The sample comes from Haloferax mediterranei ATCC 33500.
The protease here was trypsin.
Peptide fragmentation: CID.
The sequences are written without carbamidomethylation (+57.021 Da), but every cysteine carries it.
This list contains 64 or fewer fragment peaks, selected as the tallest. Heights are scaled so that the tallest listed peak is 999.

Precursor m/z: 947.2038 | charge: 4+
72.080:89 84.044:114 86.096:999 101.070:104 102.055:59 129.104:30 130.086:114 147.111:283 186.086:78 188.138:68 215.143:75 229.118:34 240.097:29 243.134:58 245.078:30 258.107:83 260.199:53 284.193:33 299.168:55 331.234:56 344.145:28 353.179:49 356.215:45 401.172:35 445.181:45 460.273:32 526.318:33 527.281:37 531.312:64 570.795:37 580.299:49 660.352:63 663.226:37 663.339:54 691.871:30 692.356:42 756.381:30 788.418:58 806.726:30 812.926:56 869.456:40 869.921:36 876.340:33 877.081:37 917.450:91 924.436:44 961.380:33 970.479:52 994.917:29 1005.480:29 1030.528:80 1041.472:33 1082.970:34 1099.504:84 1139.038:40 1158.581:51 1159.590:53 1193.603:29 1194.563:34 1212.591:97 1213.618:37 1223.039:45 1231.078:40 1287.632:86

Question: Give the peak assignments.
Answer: 147.11 is y_1 | 260.20 is y_2 | 331.23 is y_3 | 460.27 is y_4 | 531.31 is y_5 | 660.35 is y_6 | 788.42 is y_7 | 917.45 is y_8 | 1030.53 is y_9 | 1158.58 is y_10 | 1287.63 is y_11 | 924.44 is y_16++ | 1231.08 is y_22++ | 243.13 is b_2 | 356.22 is b_3 | 526.32 is b_5 | 756.38 is b_7 | 869.46 is b_8 | 1099.50 is b_10 | 1212.59 is b_11 | 130.09 is y_1-NH3 | 570.80 is y_10-H2O++ | 1194.56 is b_11-H2O | 102.06 is a_1 | 186.09 is int(GQ) | 229.12 is int(LD) | 240.10 is int(EQ-H2O) | 258.11 is int(EQ) | 284.19 is int(LLG) | 299.17 is int(LGQ) | 344.15 is int(LDD) | 72.08 is imm(V) | 84.04 is imm(E-H2O) | 86.10 is imm(L/I) | 101.07 is imm(Q) | 1159.59 is y_10 isotope

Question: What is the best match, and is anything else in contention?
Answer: ELLGLDDIDDILGQIDEAAEM(ox)NVEQLEQEAEAIK 0.99

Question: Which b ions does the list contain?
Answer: b2, b3, b5, b7, b8, b10 and b11.

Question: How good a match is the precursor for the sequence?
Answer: The theoretical m/z is 947.2095, which gives an error of -6.0 ppm.

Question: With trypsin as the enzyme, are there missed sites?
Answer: No site was missed.

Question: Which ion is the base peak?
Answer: m/z 86.096: imm(L/I), the immonium ion of leucine or isoleucine.